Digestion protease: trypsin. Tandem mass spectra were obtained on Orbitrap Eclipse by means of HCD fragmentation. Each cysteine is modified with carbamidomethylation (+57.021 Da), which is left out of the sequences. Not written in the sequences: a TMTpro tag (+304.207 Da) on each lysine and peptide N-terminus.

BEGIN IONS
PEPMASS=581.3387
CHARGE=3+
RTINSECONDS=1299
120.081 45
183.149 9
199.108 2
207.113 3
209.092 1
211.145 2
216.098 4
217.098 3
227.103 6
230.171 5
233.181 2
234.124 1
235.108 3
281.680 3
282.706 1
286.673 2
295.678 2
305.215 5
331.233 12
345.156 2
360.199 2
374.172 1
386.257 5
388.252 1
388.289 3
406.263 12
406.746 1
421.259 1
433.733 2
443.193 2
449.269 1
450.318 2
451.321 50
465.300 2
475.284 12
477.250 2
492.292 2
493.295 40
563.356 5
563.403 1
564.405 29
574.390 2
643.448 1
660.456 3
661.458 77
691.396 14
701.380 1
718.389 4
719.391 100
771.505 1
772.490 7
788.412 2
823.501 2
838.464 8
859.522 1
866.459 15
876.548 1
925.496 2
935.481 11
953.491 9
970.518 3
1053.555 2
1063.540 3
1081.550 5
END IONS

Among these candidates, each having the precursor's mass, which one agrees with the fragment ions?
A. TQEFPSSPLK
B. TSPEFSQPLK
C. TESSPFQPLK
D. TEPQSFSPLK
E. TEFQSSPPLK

Answer B: TSPEFSQPLK.

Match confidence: 0.99
Peak assignments: F immonium (120.081); int PL-CO (183.149); int PE-CO (199.108); int FS-CO (207.113); int PE-H2O (209.092); int PL (211.145); int SQ (216.098); int FS-H2O (217.098); int PE (227.103); int FS (235.108); y2++ (282.706); tag ion (305.215); y3++ (331.233); int PEF (374.172); b1+ (406.263); y1+ (451.321); a2+ (465.300); b2-H2O+ (475.284); b2+ (493.295); y2+ (564.405); y3-H2O+ (643.448); y3+ (661.458); a4+ (691.396); b4-H2O+ (701.380); b4+ (719.391); y4-H2O+ (771.505); y4-NH3+ (772.490); a5+ (838.464); y5-NH3+ (859.522); b5+ (866.459); y5+ (876.548); a6+ (925.496); b6-H2O+ (935.481); b6+ (953.491); a7+ (1053.555); b7-H2O+ (1063.540); b7+ (1081.550)